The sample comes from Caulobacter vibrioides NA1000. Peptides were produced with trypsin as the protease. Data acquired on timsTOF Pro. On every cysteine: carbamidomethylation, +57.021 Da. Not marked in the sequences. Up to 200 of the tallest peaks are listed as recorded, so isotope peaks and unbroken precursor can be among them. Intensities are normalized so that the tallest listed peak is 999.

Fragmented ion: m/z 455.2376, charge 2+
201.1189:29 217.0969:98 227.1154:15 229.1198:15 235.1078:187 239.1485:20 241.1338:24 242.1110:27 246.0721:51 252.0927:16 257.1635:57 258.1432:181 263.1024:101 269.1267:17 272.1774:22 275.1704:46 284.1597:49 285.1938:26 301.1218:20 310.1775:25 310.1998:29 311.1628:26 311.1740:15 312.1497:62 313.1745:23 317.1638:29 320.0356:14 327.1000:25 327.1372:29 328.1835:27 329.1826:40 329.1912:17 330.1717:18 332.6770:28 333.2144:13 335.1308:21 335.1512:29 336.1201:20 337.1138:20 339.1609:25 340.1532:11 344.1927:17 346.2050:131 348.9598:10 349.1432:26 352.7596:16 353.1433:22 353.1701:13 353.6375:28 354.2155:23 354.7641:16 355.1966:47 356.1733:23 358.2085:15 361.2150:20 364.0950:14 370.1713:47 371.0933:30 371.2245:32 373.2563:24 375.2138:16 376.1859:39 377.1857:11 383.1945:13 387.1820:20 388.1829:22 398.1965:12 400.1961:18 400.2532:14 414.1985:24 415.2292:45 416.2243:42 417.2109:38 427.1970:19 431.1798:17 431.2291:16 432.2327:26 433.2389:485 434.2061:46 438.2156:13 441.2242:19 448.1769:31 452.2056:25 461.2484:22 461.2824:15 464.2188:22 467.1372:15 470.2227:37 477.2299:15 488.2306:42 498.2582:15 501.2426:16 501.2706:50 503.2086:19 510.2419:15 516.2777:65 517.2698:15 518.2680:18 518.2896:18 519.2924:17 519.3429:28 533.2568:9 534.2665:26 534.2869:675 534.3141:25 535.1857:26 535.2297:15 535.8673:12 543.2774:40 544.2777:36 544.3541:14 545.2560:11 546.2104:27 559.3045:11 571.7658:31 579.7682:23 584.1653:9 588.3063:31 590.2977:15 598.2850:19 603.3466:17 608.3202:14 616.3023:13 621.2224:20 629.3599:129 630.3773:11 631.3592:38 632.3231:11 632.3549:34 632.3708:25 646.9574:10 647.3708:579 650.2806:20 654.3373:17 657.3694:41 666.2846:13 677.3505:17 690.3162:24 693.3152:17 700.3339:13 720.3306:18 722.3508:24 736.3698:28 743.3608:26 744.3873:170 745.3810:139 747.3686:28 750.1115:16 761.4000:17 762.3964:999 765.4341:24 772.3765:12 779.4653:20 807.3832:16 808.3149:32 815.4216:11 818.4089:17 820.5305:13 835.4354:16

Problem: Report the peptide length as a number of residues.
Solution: It contains 8 residues.

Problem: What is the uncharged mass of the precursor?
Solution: In daltons, 908.461, from (m/z − 1.00728) × 2.

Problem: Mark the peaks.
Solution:
y2 +QK 275.1704
y3 +A 346.2050
y4 +S 433.2389
y5 +T 534.2869
y6 +L 647.3708
y7 +D 762.3964
b2 +FD 263.1024
b3 +L 376.1859
b4 +T 477.2299
y2-NH3 258.1432
y3-NH3 329.1826
y4-H2O 415.2292
y5-H2O 516.2777
y6-H2O 629.3599
y7-H2O 744.3873
a2 235.1078
int DL 229.1198
int TSAQ 388.1829
b3 isotope 377.1857

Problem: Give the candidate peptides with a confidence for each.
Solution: FDLTSAQK (confident, 99%)

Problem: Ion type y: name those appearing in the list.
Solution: y2, y3, y4, y5, y6 and y7.